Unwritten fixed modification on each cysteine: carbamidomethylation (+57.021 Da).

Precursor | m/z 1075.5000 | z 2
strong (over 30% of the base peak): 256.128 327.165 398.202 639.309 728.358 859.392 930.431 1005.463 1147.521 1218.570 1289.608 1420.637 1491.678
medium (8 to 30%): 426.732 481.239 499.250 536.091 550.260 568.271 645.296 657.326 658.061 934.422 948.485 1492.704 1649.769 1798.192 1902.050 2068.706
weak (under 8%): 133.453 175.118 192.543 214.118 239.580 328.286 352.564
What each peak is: y1 +R 175.118 | y5 645.296 | y8 +TTS 934.422 | y9 +A 1005.463 | y11 +AA 1147.521 | y12 +A 1218.570 | y13 +A 1289.608 | y14 +M 1420.637 | y15 +A 1491.678 | y17 +SA 1649.769 | AAA internal 214.118
Matches:
1) (+42.01)-SGAAATSAAMAAAAATTSSYYGR	fairly confident, 90%
Elemental formula: C89H140N26O34S | Calculated monoisotopic mass: 2148.9746 Da | Intensity explained: 34% | Cleavages seen: 10 of 22 | Protein's organism: Homo sapiens

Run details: The analysed material came from Homo sapiens. Fragmentation was done with HCD.